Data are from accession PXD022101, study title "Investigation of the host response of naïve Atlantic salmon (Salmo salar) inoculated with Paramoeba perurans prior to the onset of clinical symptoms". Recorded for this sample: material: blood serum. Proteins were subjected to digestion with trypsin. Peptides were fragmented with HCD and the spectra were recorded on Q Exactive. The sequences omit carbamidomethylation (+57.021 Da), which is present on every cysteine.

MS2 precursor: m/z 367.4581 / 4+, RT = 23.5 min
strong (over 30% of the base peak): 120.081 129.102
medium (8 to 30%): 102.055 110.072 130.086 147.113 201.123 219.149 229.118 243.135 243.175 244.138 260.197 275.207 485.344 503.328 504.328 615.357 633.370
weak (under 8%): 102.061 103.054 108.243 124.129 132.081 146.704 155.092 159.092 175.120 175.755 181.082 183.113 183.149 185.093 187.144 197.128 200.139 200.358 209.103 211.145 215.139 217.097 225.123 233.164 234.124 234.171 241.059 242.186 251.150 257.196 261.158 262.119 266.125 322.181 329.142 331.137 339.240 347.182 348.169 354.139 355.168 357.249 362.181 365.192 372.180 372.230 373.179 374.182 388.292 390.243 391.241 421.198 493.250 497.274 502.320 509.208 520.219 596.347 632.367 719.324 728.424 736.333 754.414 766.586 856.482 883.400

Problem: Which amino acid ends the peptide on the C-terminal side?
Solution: K, that is, lysine.

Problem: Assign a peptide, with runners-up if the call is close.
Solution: VFNLHQGADPLKK
Confidence in the match: high, 99%

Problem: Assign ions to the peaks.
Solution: Imm-H 110.072; Imm-F 120.081; y1-H2O 129.102; y1-NH3 130.086; y1 147.113; a2 219.149; y4++ 243.175; y2-H2O 257.196; y2 275.207; internal-PLK 339.240; internal-NLH 365.192; y3 388.292; y4 485.344; internal-NLHQ 493.250; y9++ 497.274; y7 728.424; y8 856.482

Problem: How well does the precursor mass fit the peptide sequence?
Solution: Taking 367.4583 as the calculated m/z, the error equals -0.6 ppm.

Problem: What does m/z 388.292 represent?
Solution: Ion y3 is the peak at m/z 388.292: the last 3 residues (LKK), charge 1+.

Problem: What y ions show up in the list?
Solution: y1, y2, y3, y4, y7, y8 and y9.

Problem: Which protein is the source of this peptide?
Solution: Inter-alpha-trypsin inhibitor heavy chain H2 (LOC106576198, A0A1S3N022), residues 863 to 875.